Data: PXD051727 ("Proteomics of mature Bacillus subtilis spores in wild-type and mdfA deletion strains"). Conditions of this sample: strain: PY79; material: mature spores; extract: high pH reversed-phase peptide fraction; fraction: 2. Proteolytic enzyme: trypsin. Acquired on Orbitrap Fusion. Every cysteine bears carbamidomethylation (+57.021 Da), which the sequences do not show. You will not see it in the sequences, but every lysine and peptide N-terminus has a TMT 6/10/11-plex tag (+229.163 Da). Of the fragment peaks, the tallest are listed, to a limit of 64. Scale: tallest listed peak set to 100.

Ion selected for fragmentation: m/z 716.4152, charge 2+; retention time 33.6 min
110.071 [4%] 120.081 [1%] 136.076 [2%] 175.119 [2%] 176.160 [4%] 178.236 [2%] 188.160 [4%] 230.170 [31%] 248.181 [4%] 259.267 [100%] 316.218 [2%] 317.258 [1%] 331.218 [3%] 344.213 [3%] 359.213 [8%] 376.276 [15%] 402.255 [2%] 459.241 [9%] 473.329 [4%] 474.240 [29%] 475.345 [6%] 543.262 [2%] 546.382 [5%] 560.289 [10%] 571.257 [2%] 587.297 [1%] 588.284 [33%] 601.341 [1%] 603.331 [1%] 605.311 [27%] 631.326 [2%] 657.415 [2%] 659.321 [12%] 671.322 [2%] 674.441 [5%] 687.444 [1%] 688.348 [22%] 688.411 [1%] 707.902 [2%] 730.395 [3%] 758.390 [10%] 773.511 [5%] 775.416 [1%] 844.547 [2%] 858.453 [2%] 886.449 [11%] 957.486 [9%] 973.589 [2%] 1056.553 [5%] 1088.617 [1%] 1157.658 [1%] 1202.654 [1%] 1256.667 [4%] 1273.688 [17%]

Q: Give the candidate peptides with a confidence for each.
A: NDEAVQAVK
Estimated probability: 0.99

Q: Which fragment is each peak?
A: [(588.284, "b3"), (230.170, "cleaved tag"), (376.276, "y1"), (659.321, "b4"), (886.449, "b6"), (560.289, "a3"), (758.390, "b5"), (459.241, "b2"), (957.486, "b7"), (475.345, "y2"), (546.382, "y3"), (1056.553, "b8"), (773.511, "y5"), (674.441, "y4"), (730.395, "a5"), (344.213, "b1"), (973.589, "y7"), (858.453, "a6"), (844.547, "y6"), (631.326, "a4"), (707.902, "p-NH3^2+"), (571.257, "b3-NH3"), (316.218, "a1"), (657.415, "y4-NH3"), (1088.617, "y8")]